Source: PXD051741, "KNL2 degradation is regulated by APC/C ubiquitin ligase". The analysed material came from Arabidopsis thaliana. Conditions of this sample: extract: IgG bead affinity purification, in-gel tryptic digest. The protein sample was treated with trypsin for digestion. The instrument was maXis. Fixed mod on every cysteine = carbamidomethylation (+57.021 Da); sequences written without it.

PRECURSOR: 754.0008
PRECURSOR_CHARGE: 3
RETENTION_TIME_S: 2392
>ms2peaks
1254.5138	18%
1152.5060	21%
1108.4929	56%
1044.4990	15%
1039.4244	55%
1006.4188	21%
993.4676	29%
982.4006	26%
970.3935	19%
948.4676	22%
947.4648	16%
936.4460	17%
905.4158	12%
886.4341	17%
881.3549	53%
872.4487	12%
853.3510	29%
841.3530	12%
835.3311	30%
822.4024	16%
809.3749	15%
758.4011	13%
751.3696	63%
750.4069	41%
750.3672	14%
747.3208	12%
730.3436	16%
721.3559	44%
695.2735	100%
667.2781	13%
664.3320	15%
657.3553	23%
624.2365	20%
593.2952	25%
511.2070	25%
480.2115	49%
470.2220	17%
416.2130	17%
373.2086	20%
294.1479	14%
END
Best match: HAN[Deamidated]GENAWTGIDGNTGAIADM[Oxidation]K (confidence 0.75); HANGEN[Deamidated]AWTGIDGNTGAIADM[Oxidation]K (confidence 0.15)
The doubt is over which residue is modified.
Neutral mass: 2258.981 Da
Peak identities, taking the likeliest candidate: y2 294.1479, y4-CH4SO 416.2130, y4 480.2115, b10-H2O++ 511.2070, y5 593.2952, b6 624.2365, y7-CH4SO 657.3553, y6 664.3320, a7 667.2781, b7 695.2735, y7 721.3559, y8-CH4SO 758.4011, y8 822.4024, y9-CH4SO 872.4487, b8 881.3549, y9 936.4460, b9 982.4006, y10 993.4676, b10 1039.4244, y11-CH4SO 1044.4990, y11 1108.4929, b11 1152.5060